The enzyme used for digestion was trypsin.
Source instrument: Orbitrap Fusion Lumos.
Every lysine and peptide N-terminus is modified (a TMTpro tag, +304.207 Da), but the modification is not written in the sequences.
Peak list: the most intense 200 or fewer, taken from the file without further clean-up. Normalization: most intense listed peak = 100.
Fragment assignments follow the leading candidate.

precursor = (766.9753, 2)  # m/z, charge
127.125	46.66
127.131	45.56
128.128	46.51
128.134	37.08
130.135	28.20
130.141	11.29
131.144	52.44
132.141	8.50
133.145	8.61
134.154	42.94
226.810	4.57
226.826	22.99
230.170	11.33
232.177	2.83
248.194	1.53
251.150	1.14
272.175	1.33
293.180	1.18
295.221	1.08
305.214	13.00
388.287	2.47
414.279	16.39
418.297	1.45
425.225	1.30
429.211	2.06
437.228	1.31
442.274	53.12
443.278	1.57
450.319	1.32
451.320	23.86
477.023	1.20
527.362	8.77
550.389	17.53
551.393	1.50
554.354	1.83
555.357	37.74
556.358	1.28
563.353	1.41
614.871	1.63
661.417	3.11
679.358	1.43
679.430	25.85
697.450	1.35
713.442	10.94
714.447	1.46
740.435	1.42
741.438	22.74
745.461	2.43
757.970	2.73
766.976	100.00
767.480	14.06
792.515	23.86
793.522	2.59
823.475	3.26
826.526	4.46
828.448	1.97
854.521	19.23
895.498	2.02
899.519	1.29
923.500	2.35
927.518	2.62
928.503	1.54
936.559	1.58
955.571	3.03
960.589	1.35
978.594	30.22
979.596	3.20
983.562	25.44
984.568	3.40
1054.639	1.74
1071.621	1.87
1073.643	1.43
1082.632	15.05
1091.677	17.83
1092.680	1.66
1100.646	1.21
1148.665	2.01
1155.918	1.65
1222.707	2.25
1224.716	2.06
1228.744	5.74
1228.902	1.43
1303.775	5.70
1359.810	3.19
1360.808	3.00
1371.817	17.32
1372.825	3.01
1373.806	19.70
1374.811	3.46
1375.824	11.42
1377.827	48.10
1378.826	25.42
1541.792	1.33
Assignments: 451.32 is y1 +K, 550.39 is y2 +V, 679.43 is y3 +E, 792.52 is y4 +L, 978.59 is y5 +W, 1091.68 is y6 +L, 442.27 is b1 +H, 555.36 is b2 +L, 741.44 is b3 +W, 854.52 is b4 +L, 983.56 is b5 +E, 1082.63 is b6 +V, 661.42 is y3-H2O, 960.59 is y5-H2O, 414.28 is a1, 527.36 is a2, 713.44 is a3, 826.53 is a4, 955.57 is a5, 1054.64 is a6, 757.97 is p-H2O 2+, 766.98 is p 2+, 429.21 is internal WLE, 305.21 is tag ion, 127.13 is tag reporter, 127.13 is tag reporter, 128.13 is tag reporter, 128.13 is tag reporter, 130.14 is tag reporter, 130.14 is tag reporter, 131.14 is tag reporter, 132.14 is tag reporter, 133.15 is tag reporter, 134.15 is tag reporter, 443.28 is b1 isotope, 551.39 is y2 isotope, 556.36 is b2 isotope, 714.45 is a3 isotope, 767.48 is p 2+ isotope, 793.52 is y4 isotope, 979.60 is y5 isotope, 984.57 is b5 isotope, 1092.68 is y6 isotope
First choice: HLWLEVK [0.99]
Cleavages seen: 6 of 6 | Neutral mass: 1531.936 Da